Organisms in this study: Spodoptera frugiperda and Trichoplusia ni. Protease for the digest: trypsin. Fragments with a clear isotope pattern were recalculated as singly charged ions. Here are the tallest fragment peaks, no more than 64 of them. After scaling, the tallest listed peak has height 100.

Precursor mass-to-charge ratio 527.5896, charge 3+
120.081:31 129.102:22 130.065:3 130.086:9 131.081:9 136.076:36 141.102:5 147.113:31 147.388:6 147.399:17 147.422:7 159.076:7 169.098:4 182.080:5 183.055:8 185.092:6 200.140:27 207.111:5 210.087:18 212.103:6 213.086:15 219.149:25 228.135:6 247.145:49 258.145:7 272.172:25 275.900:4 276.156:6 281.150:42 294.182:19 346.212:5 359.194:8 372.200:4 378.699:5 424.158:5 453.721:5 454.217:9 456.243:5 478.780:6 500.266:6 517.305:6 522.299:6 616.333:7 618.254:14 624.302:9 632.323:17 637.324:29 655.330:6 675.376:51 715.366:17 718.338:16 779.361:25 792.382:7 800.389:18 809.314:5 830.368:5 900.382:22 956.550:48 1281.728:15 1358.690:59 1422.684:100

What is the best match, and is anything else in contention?
GTGRPWFM[+15.9949]DQLEK (confidence 99%)

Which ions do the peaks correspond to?
1422.684 y11
1358.690 y11-CH4SO
120.081 imm. F
147.113 y1
637.324 b6-H2O
779.361 y6
129.102 y1-H2O
632.323 y5
715.366 y6-CH4SO
130.086 y1-NH3
131.081 a2
258.145 y2-H2O
159.076 b2
655.330 b6
517.305 y4
276.156 y2
500.266 y4-NH3
372.200 b4